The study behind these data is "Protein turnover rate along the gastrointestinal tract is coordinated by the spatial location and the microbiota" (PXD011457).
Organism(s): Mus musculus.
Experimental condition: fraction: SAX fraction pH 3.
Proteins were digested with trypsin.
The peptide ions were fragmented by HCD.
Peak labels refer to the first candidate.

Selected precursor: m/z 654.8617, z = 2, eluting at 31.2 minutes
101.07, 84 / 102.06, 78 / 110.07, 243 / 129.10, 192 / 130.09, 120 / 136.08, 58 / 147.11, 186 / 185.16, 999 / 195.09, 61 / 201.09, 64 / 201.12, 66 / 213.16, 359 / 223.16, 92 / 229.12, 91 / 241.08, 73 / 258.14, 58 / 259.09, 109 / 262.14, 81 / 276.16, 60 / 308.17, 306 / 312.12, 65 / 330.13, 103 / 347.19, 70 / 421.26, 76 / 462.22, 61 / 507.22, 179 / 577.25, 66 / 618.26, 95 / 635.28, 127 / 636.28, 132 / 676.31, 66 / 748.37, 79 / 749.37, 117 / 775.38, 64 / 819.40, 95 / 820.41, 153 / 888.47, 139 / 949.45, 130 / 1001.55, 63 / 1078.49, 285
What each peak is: y1 +K (147.11), y2 +D (262.14), y4 +EA (462.22), y5 +D (577.25), y6 +V (676.31), y7 +V (775.38), y8 +L (888.47), y9 +I (1001.55), b3 +LGH (308.17), b4 +I (421.26), y1-H2O (129.10), y1-NH3 (130.09), imm. E (102.06), imm. H (110.07)
Proposed peptides:
1. LGHILVVDEADK (99%)
Modifications: none
Explained intensity: 31%
Bond coverage: 8 of 11
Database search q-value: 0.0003
Protein: von Willebrand factor A domain-containing protein 8 (Vwa8, Q8CC88)
Observed mass: 1307.709 Da
Residues the ladder does not order: L1-H3, E9-A10